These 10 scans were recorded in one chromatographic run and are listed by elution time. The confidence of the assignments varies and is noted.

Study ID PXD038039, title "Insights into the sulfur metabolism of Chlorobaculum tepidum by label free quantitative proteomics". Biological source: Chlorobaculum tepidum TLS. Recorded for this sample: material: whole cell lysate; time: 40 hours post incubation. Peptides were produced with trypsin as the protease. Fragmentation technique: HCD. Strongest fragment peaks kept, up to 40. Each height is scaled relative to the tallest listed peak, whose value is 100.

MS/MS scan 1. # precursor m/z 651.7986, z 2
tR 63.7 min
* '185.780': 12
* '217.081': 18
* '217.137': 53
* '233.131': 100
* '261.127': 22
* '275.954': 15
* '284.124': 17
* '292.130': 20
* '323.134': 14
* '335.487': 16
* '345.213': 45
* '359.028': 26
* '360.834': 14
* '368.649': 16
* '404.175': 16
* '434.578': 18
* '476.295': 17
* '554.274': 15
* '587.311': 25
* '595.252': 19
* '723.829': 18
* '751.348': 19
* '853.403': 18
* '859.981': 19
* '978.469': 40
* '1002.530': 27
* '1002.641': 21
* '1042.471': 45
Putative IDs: {"M(ox)IYQM(ox)QMPTK": "leaning, 70%", "M(ox)IYQMQM(ox)PTK": "doubtful, 20%"}
The fragments leave the site open.
Annotated peaks, taking the likeliest candidate: 233.131 [a(2)+], 261.127 [b(2)+], 345.213 [y(3)+], 751.348 [y(6)+], 978.469 [y(8)-CH4SO+], 1042.471 [y(8)+]

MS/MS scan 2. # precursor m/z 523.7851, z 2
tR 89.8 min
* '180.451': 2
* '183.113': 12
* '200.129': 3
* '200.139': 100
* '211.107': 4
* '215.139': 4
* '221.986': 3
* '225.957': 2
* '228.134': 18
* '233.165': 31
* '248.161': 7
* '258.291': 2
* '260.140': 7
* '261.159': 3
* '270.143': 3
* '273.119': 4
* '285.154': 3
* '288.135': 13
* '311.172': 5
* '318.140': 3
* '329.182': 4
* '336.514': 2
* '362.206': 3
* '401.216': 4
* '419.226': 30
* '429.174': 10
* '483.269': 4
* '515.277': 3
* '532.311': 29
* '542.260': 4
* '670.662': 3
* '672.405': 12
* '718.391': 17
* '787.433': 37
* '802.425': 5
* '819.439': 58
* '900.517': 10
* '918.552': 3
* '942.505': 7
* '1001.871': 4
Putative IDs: {"NITWIGNTK": "confident, 99%"}
Annotated peaks: 200.139 [a(2)+], 211.107 [b(2)-NH3+], 215.139 [IT internal], 228.134 [b(2)+], 248.161 [y(2)+], 260.140 [TW-CO internal], 273.119 [GNT internal], 285.154 [IGN internal], 288.135 [TW internal], 311.172 [b(3)-H2O+], 329.182 [b(3)+], 362.206 [y(3)+], 401.216 [y(4)-H2O+], 419.226 [y(4)+], 515.277 [parent-NH3++], 532.311 [y(5)+], 718.391 [y(6)+], 819.439 [y(7)+]

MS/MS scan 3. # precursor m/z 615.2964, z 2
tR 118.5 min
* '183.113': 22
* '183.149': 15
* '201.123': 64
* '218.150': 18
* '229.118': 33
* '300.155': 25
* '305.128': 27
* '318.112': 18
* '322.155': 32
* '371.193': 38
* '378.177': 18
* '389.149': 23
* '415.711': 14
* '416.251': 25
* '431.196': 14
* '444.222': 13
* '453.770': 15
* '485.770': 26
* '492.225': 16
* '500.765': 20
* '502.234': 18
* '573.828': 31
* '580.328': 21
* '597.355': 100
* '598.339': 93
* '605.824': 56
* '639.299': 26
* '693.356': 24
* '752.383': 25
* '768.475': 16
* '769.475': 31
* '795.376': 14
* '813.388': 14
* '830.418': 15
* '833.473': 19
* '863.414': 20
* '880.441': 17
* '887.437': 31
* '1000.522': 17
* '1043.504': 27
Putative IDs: {"WYQIFDTEK": "fairly confident, 90%"}
Annotated peaks: 322.155 [a(2)+], 492.225 [y(4)+], 639.299 [y(5)+], 752.383 [y(6)+], 863.414 [y(7)-NH3+], 880.441 [y(7)+], 1043.504 [y(8)+]

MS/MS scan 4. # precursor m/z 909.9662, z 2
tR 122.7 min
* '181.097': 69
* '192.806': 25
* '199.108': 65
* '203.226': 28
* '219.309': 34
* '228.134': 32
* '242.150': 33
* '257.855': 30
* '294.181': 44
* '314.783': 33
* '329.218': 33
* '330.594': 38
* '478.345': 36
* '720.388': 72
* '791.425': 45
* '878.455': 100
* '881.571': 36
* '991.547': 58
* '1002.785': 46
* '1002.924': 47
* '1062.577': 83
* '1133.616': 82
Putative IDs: {"MDPTLQAALSASSGQITK": "fairly confident, 90%"}
Annotated peaks: 181.097 [PT-H2O internal], 199.108 [PT internal], 242.150 [LQ internal], 720.388 [y(7)+], 791.425 [y(8)+], 878.455 [y(9)+], 991.547 [y(10)+], 1062.577 [y(11)+], 1133.616 [y(12)+]

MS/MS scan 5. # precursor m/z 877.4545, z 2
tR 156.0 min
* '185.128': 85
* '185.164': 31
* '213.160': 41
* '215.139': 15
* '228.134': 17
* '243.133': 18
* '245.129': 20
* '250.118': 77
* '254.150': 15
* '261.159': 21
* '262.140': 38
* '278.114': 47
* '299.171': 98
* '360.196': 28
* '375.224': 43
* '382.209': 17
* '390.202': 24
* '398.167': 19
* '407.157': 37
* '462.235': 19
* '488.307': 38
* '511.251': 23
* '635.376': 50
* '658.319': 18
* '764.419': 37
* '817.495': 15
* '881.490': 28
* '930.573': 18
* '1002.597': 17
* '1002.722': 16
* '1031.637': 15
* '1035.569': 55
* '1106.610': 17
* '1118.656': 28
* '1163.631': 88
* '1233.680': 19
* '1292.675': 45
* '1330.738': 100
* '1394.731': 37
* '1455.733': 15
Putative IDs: {"AINYEGAGTIEFLLDK": "confident, 99%"}
Annotated peaks: 185.128 [b(2)+], 215.139 [TI internal], 228.134 [IN internal], 243.133 [IE internal], 250.118 [NY-CO internal], 261.159 [FL internal], 262.140 [y(2)+], 278.114 [NY internal], 299.171 [b(3)+], 375.224 [y(3)+], 390.202 [IEF internal], 407.157 [NYE internal], 462.235 [b(4)+], 488.307 [y(4)+], 635.376 [y(5)+], 764.419 [y(6)+], 1035.569 [y(9)+], 1106.610 [y(10)+], 1163.631 [y(11)+], 1292.675 [y(12)+], 1455.733 [y(13)+]

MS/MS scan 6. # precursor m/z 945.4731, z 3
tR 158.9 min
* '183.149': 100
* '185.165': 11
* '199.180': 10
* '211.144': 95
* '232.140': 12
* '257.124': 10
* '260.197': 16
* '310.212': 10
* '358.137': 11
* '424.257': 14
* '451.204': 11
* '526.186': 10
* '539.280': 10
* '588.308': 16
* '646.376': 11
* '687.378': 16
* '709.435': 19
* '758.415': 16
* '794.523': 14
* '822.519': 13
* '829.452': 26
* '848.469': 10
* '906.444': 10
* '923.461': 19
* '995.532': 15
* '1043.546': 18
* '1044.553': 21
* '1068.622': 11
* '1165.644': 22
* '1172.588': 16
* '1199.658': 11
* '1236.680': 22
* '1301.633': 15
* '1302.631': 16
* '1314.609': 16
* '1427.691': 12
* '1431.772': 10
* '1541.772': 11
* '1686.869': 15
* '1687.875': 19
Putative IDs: {"ATGRPLIISTGM(ox)STMEEVDAAVNELGR": "tentative, 55%", "ATGRPLIISTGMSTM(ox)EEVDAAVNELGR": "doubtful, 35%"}
The fragments leave the site open.
Annotated peaks, taking the likeliest candidate: 232.140 [y(2)+], 588.308 [y(5)+], 687.378 [y(6)+], 709.435 [b(7)+], 758.415 [y(7)+], 794.523 [a(8)+], 822.519 [b(8)+], 829.452 [y(8)+], 1043.546 [y(10)+], 1044.553 [y(10)+ iso1], 1172.588 [y(11)+], 1301.633 [y(12)+], 1302.631 [y(12)+ iso1]

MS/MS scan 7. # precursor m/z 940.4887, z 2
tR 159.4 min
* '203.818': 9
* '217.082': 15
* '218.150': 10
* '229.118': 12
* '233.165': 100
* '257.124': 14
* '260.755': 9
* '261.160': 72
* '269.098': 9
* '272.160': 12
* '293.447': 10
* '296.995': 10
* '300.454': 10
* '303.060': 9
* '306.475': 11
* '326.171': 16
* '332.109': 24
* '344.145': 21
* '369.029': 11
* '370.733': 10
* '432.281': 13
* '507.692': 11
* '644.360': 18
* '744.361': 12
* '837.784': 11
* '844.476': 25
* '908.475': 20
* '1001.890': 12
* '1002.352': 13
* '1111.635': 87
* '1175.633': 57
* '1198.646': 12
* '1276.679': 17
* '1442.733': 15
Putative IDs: {"LFIDDTPGISIM(ox)ELTAK": "fairly confident, 90%"}
Annotated peaks: 217.082 [DT internal], 218.150 [y(2)+], 229.118 [ID internal], 233.165 [a(2)+], 261.160 [b(2)+], 332.109 [DDT internal], 344.145 [IDD internal], 432.281 [y(4)+], 644.360 [y(6)-CH4SO+], 844.476 [y(8)-CH4SO+], 908.475 [y(8)+], 1111.635 [y(11)-CH4SO+], 1175.633 [y(11)+], 1276.679 [y(12)+], 1442.733 [y(14)-CH4SO+]

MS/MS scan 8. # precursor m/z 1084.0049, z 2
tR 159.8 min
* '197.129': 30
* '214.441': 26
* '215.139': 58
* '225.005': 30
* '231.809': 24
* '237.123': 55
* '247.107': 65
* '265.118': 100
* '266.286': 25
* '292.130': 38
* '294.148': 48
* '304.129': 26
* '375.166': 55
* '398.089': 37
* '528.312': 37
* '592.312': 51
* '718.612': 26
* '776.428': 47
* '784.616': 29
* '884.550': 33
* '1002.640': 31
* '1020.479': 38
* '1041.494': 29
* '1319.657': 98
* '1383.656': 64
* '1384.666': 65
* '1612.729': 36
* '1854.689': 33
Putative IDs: {"AGYTYLDPVSEMTFGGLAM(ox)K": "tentative, 60%"}
Annotated peaks: 292.130 [b(3)+], 294.148 [y(2)+], 375.166 [b(4)-H2O+], 528.312 [y(6)-CH4SO+], 592.312 [y(6)+], 776.428 [y(8)-CH4SO+], 1383.656 [y(13)+], 1384.666 [y(13)+ iso1]

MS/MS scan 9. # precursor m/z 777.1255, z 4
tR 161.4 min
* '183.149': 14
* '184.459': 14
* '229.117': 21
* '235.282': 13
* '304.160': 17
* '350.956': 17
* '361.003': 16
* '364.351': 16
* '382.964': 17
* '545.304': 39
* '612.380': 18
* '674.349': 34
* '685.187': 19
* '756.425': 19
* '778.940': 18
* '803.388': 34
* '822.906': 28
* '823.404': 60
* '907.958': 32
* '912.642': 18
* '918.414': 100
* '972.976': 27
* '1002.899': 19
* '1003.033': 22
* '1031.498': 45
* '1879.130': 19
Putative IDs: {"KAVIEAVFGGEHYENIGEMLDEEQIER": "fairly confident, 90%"}
Annotated peaks: 229.117 [LD internal], 304.160 [y(2)+], 545.304 [y(4)+], 674.349 [y(5)+], 803.388 [y(6)+], 822.906 [b(15)++], 907.958 [b(17)++], 918.414 [y(7)+], 1031.498 [y(8)+]

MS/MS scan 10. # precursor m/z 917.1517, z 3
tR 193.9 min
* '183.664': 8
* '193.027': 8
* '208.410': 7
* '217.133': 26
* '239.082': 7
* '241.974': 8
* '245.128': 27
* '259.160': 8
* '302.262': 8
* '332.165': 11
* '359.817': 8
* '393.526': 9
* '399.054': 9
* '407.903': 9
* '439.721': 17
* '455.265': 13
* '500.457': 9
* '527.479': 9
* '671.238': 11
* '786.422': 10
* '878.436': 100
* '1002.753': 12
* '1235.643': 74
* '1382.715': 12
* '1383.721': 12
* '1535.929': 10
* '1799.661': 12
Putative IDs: {"M(ox)ALNGLIPSPPFIFPFIPGYETVGR": "tentative, 60%"}
Annotated peaks: 217.133 [PF-CO internal], 245.128 [PF internal], 332.165 [b(3)+], 439.721 [y(8)++], 455.265 [PPFI internal], 878.436 [y(8)+], 1235.643 [y(11)+], 1382.715 [y(12)+], 1383.721 [y(12)+ iso1]